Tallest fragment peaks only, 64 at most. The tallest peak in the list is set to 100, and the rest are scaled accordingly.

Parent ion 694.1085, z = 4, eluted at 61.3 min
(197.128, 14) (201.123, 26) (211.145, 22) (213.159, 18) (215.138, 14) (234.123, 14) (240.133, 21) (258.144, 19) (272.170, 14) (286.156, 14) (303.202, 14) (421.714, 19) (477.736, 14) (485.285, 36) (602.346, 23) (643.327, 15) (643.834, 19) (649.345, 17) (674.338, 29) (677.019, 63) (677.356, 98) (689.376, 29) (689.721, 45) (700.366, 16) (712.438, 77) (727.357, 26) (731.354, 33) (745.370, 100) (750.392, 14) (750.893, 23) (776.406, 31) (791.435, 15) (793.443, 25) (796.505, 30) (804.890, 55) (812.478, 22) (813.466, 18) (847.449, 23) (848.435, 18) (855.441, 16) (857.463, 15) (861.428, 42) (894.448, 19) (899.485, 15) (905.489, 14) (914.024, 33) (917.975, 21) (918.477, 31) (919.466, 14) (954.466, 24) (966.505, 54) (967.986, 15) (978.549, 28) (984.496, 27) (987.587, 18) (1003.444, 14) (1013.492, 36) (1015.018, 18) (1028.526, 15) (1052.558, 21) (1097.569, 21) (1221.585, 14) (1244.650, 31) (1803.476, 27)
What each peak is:
b2-H2O: 240.13
b2: 258.14
y3: 303.20
b8^2: 421.71
b6: 674.34
y18^3: 677.02
y18^3 M+1: 677.36
b13^2: 700.37
b7-H2O: 727.36
y13^2: 731.35
b7: 745.37
y14^2: 804.89
y15^2: 861.43
y16^2: 917.98
y16^2 M+1: 918.48
y17^2: 966.51
y18^2: 1015.02
b10: 1052.56
Candidate: KETVSEAPPLLFSDEEEKEAQLGVK (90%)
Molecular formula: C122H197N29O44
Calculated monoisotopic mass: 2772.4069 Da
Precursor error: -0.7 ppm
Intensity explained: 40%
Bond coverage: 10 of 24
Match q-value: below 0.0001

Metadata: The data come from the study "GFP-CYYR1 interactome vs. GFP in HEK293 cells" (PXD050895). Organism(s): Homo sapiens. Sample conditions: strain: HEK293; material: cell lysate; extract: GFP-Trap affinity pull-down. The protease here was trypsin. Instrument and fragmentation method: Q Exactive HF-X, HCD.